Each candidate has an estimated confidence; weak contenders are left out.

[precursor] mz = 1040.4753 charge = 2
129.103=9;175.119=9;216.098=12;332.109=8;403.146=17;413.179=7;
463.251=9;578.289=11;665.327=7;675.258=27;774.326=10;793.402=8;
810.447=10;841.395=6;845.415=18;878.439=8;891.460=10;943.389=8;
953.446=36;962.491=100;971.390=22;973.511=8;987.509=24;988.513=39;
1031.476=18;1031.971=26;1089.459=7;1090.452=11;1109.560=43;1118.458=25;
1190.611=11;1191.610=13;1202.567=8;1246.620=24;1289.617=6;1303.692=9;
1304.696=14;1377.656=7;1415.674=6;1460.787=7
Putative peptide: SSPSTENMHFPSSISSQTR
ID confidence: 90%
Formula: C85H134N26O33S | Calculated monoisotopic mass: 2078.9327 Da | Matched intensity: 52% | Residues whose order the peaks leave open: P3-N7, P11-I14, S15-T18
Peak identities: y1 (175.119), y5 (578.289), y9 (962.491), y10 (1109.560), y11 (1246.620), y12 (1377.656), y17²⁺ (953.446), b9 (971.390), b10 (1118.458), a9 (943.389), parent-H2O²⁺ (1031.476), parent-NH3²⁺ (1031.971), SQ internal (216.098)

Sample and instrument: Origin (species): Homo sapiens. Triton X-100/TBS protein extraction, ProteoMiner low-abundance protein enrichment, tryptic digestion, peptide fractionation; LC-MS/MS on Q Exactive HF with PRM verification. Recorded for this sample: material: bladder tissue; method: LC-MS/MS, Q Exactive HF. The sample was digested using trypsin. Fragment ions were generated by HCD.